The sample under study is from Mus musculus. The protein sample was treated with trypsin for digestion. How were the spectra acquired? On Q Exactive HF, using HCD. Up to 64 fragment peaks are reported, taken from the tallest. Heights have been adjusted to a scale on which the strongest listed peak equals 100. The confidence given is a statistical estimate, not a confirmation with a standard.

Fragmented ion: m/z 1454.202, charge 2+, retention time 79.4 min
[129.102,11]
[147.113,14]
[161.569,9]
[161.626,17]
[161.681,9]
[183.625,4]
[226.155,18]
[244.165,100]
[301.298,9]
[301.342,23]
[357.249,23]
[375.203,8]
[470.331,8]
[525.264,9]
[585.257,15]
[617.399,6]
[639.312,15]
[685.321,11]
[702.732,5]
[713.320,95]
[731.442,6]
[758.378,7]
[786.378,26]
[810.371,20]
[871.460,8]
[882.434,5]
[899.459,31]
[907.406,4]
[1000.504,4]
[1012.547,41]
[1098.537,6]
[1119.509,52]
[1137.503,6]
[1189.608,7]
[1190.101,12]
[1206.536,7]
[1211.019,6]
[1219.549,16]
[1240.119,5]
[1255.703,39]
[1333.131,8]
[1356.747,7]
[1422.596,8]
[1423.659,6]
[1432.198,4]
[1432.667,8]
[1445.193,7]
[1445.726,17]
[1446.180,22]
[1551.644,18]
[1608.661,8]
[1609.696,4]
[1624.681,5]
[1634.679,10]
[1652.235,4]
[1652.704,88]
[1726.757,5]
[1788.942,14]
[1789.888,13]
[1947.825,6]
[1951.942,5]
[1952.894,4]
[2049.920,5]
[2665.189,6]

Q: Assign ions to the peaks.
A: y1 +K at 147.11, y2 +P at 244.17, y3 +I at 357.25, y4 +I at 470.33, y5 +F at 617.40, y6 +N at 731.44, y11 at 1255.70, y12 +T at 1356.75, y22^2+ at 1240.12, b5 at 585.26, b6 +Q at 713.32, b7 +P at 810.37, b10 +PPD at 1119.51, b11 +S at 1206.54, b13 +SE at 1422.60, b14 +E at 1551.64, b15 +T at 1652.70, b18 +PPT at 1947.83, b22^2+ at 1219.55, y1-H2O at 129.10, y2-H2O at 226.16, b15-H2O at 1634.68, b21-NH3^2+ at 1137.50, b22-NH3^2+ at 1211.02, a6 at 685.32, parent-H2O^2+ at 1445.19, internal NFI at 375.20, internal PPTTQ at 525.26, internal PPTTQN at 639.31

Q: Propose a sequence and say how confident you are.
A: (ac)-AEGERQPPPDSSEETPPTTQNFIIPK
Reliability: 99%
Not ruled out: none

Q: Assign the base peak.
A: The m/z 244.165 peak is y2, meaning the last 2 residues (PK), charge 1+.

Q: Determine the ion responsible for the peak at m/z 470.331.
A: At m/z 470.331: y4, corresponding to the last 4 residues (IIPK), charge 1+.